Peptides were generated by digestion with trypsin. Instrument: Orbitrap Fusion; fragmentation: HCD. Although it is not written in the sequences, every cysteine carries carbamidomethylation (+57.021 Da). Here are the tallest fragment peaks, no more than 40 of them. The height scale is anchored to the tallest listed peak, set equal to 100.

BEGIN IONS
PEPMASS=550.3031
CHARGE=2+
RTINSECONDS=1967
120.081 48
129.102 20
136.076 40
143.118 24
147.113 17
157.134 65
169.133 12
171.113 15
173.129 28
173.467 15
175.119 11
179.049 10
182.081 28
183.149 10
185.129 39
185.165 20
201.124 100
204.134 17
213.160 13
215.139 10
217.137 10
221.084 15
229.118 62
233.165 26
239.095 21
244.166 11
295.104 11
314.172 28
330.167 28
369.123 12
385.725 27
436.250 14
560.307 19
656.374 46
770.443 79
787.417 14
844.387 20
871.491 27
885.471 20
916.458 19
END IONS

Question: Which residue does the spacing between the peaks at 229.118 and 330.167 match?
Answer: With a residue mass of 101.048, threonine (T) matches the gap of 101.049.

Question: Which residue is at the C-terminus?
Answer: K = lysine.

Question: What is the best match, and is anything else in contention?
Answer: DITPILQDGK
Est. probability: 99%
Alternative assignments: n/a

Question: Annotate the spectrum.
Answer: a2 (201.124) | y7 (770.443) | b2 (229.118) | b3 (330.167) | y7 2+ (385.725) | y8 (871.491) | y1-H2O (129.102) | y5 (560.307) | y1 (147.113) | y2 (204.134) | y8 2+ (436.250) | int IT (215.139)

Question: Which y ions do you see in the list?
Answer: y1, y2, y5, y7 and y8.

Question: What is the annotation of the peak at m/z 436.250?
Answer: It is y8 2+ at m/z 436.250: the last 8 residues (TPILQDGK), charge 2+.